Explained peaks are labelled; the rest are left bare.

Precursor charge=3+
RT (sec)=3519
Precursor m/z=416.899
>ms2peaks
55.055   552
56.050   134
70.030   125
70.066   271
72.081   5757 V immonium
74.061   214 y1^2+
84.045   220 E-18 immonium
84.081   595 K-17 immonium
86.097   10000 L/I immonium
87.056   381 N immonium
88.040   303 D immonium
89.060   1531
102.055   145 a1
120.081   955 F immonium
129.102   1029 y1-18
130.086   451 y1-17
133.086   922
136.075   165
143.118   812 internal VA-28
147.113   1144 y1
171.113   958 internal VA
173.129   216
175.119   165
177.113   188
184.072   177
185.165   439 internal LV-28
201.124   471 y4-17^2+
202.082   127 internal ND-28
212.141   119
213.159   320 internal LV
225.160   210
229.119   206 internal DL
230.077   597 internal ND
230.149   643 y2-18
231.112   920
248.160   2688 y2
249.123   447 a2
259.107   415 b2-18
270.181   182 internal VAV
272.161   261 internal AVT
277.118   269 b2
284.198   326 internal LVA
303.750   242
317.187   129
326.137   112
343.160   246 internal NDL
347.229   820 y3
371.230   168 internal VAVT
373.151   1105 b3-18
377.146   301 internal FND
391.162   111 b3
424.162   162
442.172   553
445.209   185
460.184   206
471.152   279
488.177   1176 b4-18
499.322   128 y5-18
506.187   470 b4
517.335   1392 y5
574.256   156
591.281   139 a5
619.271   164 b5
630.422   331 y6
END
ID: EFNDLLVAVTK, firm
Elemental formula: C57H93N13O18
Bonds covered: 8 of 10
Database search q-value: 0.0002
Source protein: Elongation factor Ts (tsf, A0A3F3GZQ5)
Position in protein: 87-97
Neutral mass: 1247.675 Da

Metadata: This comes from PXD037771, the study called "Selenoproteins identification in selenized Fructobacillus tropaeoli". Sample from Fructobacillus tropaeoli. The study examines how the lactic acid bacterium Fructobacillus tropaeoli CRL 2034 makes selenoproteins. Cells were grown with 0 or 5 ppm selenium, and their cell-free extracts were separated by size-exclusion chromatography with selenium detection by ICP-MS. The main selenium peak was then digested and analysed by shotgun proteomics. Sample details: strain: CRL 2034; material: cell-free extract; medium: MRSf; time: 24 h growth; extract: size-exclusion chromatography selenium peak fraction, trypsin digest. Proteins were proteolysed with trypsin. Data were collected with HCD fragmentation on Q Exactive HF.